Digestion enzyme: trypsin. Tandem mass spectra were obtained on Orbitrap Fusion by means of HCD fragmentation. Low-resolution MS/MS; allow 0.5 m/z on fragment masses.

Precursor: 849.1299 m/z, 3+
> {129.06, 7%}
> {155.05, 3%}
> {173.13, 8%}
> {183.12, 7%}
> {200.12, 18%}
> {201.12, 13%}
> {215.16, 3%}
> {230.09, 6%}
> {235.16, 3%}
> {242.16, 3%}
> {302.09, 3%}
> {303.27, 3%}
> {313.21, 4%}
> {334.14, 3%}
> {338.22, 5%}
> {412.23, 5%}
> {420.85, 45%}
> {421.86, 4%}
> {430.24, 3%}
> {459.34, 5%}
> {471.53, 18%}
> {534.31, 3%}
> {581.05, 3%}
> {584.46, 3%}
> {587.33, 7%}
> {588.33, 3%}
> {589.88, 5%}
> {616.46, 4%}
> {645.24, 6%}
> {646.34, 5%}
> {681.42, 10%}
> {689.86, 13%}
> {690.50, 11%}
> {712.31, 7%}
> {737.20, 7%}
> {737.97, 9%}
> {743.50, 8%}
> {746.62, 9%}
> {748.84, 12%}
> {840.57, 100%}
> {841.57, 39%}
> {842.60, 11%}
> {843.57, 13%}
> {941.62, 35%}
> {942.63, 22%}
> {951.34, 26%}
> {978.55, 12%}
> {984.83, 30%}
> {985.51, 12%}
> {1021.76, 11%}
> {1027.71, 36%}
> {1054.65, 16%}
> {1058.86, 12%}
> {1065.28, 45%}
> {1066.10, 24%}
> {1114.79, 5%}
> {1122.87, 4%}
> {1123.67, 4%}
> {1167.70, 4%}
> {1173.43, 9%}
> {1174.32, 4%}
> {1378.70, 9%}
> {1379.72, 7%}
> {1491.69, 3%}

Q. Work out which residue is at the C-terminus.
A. Lysine (K).

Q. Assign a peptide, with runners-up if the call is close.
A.
#1 AETQSQPHVLSAELLTPGVQGVRK: high

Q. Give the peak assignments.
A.
303.27	y2
459.34	y4
587.33	y5
743.50	y7
840.57	y8
420.85	y8²⁺
941.62	y9
471.53	y9²⁺
1054.65	y10
1167.70	y11
584.46	y11²⁺
951.34	y18²⁺
1058.86	y20²⁺
1122.87	y21²⁺
748.84	y21³⁺
1173.43	y22²⁺
302.09	b3
430.24	b4
645.24	b6
978.55	b9
589.88	b11²⁺
1378.70	b13
689.86	b13²⁺
1491.69	b14
746.62	b14²⁺
129.06	y1-H2O
183.12	b2-H2O
412.23	b4-H2O
616.46	b12-H2O²⁺
173.13	a2
843.57	parent-H2O³⁺
588.33	y5 isotope
841.57	y8 isotope
942.63	y9 isotope
1379.72	b13 isotope

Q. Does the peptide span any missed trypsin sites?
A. Missed cleavage count: 1; located after R23.

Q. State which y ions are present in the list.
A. y2, y4, y5, y7, y8, y9, y10, y11, y18, y20, y21 and y22.